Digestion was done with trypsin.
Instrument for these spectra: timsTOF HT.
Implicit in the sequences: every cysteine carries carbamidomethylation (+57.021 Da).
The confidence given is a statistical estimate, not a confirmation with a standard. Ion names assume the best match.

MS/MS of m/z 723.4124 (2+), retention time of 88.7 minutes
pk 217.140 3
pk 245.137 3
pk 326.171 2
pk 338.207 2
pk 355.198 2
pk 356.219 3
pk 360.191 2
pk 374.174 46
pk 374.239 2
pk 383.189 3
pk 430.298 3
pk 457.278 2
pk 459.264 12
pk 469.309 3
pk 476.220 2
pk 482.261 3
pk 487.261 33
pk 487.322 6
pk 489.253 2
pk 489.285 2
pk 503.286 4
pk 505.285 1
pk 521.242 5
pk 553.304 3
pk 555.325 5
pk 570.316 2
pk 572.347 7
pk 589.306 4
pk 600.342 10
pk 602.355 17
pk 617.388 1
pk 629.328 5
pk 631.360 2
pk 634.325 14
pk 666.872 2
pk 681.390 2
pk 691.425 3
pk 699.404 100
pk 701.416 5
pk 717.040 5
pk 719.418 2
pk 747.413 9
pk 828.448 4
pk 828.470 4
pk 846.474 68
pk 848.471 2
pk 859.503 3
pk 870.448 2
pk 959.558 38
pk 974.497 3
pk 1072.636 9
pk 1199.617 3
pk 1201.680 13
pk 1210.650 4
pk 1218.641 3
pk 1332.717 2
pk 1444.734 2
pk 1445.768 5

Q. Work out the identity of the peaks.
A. 430.298: y4 | 487.322: y5 | 602.355: y6 | 699.404: y7 | 846.474: y8 | 959.558: y9 | 1072.636: y10 | 1201.680: y11 | 1332.717: y12 | 666.872: y12(2+) | 374.174: b3 | 487.261: b4 | 600.342: b5 | 747.413: b6 | 1210.650: b11-18 | 217.140: a2 | 459.264: a4 | 572.347: a5 | 719.418: a6 | 338.207: internal EIL-18 | 356.219: internal EIL | 482.261: internal PN[Deamidated]GLV | 503.286: internal EILF

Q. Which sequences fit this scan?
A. IMEILFPN[Deamidated]GLVAK
Confidence in the match: 99%

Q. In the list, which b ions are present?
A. b3, b4, b5 and b6.

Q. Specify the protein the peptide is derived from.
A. 3'-phosphatase, 5'-polynucleotide kinase (A0A6M4B9T2, Pseudomonas phage), residues 267 to 279.

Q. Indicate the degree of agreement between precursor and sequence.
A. From the calculated m/z, 723.4073, an error of +7.1 ppm follows.